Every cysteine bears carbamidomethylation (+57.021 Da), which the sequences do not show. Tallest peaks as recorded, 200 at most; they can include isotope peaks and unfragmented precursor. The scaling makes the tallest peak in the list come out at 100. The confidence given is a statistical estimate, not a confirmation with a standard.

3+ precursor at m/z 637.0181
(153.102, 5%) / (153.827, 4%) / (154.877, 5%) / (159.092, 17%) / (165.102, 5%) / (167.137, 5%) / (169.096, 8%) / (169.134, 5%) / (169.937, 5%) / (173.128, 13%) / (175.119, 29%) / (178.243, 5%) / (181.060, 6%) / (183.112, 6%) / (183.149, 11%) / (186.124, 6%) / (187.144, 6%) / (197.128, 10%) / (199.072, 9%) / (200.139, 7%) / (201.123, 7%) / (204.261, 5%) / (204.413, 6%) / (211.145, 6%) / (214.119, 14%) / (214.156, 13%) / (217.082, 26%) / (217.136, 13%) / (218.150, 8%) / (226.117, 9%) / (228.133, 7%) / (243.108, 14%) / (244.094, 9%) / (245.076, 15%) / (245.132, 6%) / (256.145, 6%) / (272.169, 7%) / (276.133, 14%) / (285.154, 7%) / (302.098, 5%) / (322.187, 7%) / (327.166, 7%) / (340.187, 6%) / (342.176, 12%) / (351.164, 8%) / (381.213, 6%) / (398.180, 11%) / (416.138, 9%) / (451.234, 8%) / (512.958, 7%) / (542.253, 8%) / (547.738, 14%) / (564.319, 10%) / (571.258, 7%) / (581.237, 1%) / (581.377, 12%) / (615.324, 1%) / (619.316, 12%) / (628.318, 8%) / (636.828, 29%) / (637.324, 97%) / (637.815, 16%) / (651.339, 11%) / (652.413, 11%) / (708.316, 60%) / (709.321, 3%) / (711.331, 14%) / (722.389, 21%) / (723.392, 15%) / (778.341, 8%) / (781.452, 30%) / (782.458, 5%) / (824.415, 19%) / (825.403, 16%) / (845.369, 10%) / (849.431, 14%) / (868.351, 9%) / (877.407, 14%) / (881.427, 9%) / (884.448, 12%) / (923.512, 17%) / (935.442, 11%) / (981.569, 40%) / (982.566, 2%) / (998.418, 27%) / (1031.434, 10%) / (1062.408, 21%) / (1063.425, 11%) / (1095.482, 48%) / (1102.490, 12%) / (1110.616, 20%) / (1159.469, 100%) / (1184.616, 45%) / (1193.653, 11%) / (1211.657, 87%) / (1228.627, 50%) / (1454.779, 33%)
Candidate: VNQIGSVTESIEAHLLAK, probability 99%
Modified residues: none; Calculated monoisotopic mass: 1908.0316 Da; Explained intensity: 21%; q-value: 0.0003; From protein: Enolase (g.32430, A0A1B6FWI2); Position in protein: 252-269; Measured neutral mass: 1908.032 Da
Peak identities:
- y11, 1211.657
- y9, 981.569
- y14, 1454.779
- y7, 781.452
- y10, 1110.616
- b2, 214.119
- b3, 342.176
- y5, 581.377
- y11-H2O, 1193.653
- y6, 652.413
- y2, 218.150
- y2-NH3, 201.123
- AHL internal, 322.187
- y2-H2O, 200.139
- a2, 186.124
- y7 iso1, 782.458
- y9 iso1, 982.566

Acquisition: Sample details: organism: Cuerna striata; material: spermatostyles (pooled from several males); extract: SDS-PAGE gel slice, in-gel tryptic digest; fraction: gel slice 3. Proteolytic enzyme: trypsin. The instrument in this experiment was Orbitrap Fusion Lumos.